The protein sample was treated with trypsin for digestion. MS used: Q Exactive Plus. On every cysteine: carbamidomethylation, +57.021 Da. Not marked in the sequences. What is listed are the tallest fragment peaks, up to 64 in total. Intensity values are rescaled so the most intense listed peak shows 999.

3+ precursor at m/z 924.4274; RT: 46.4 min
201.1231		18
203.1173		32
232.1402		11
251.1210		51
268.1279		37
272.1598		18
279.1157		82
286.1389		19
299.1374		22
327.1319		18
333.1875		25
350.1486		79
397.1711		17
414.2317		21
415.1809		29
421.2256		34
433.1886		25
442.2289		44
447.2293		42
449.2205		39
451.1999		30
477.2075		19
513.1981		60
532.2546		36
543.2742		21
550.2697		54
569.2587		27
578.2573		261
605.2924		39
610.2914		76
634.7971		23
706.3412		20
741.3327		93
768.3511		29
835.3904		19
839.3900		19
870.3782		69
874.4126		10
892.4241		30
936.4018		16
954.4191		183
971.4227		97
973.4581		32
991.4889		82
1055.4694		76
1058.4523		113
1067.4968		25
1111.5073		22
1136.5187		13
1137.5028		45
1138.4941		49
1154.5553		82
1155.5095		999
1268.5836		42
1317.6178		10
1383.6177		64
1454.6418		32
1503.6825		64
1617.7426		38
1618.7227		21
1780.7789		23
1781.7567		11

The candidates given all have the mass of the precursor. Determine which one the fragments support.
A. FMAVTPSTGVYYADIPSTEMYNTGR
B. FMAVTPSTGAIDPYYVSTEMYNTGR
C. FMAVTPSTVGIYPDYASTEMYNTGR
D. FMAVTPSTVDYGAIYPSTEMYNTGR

Best fit: A
Ion matches (b and y): 26 for A, 15 for B, 16 for C and 16 for D.

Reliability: 99%
Fragment assignments: 201.1231 internal VT; 232.1402 y2; 251.1210 a2; 268.1279 internal TPS-H2O; 272.1598 internal AVT; 279.1157 b2; 286.1389 internal TPS; 299.1374 internal YY-CO; 327.1319 internal YY; 333.1875 y3; 350.1486 b3; 415.1809 internal PSTE; 421.2256 a4; 442.2289 internal PSTGV; 447.2293 y4; 449.2205 b4; 477.2075 y8-H2O^2; 513.1981 internal YYAD; 532.2546 b5-H2O; 550.2697 b5; 569.2587 y10-H2O^2; 578.2573 y10^2; 605.2924 internal PSTGVY; 610.2914 y5; 634.7971 y11^2; 741.3327 y6; 835.3904 b8; 870.3782 y7; 874.4126 b9-H2O; 892.4241 b9; 971.4227 y8; 991.4889 b10; 1058.4523 y9; 1111.5073 y20^2; 1137.5028 y10-H2O; 1138.4941 y10-NH3; 1154.5553 b11; 1155.5095 y10; 1268.5836 y11; 1317.6178 b12; 1383.6177 y12; 1454.6418 y13; 1503.6825 b14; 1780.7789 y15